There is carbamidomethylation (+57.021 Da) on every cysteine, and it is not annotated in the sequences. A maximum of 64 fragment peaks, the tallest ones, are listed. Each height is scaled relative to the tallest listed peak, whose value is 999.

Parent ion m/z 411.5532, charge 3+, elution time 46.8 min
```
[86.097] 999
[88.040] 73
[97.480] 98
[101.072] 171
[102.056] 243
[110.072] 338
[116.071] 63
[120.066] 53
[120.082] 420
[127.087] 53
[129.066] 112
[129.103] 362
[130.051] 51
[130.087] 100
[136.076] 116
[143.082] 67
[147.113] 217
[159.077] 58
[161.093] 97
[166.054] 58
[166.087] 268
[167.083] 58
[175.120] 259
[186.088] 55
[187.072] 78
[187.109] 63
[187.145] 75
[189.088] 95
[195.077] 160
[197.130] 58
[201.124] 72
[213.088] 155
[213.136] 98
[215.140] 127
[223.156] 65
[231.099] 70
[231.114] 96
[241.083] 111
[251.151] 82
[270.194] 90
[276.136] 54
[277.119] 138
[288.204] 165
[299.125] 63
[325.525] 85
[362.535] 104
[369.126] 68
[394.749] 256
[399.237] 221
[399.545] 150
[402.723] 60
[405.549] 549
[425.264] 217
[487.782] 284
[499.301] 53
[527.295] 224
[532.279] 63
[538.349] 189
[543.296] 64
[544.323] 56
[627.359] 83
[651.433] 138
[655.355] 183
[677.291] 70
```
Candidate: EEGEHLIHLR
Certainty: 0.99
PTMs: none; Formula: C53H85N17O17; Bonds covered: 7 of 9; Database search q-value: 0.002; Precursor neutral mass: 1231.638 Da; Stretches of unproven order: G3-E4
Peak assignments: 86.097 = imm. L/I, 405.549 = p-18^3+, 110.072 = imm. H, 487.782 = y8^2+, 175.120 = y1, 394.749 = y6^2+, 102.056 = a1, 425.264 = y3, 538.349 = y4, 288.204 = y2, 651.433 = y5, 241.083 = b2-18, 213.136 = y3^2+, 270.194 = y2-18, 325.525 = y8^3+, 251.151 = internal-HL, 187.072 = internal-EG, 677.291 = b6-18, 231.099 = a2, 223.156 = internal-HL-28, 543.296 = y9-18^2+, 159.077 = internal-EG-28

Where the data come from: The peptides come from proteins digested with trypsin. The measurements used Q Exactive as the mass spectrometer and HCD for fragmentation.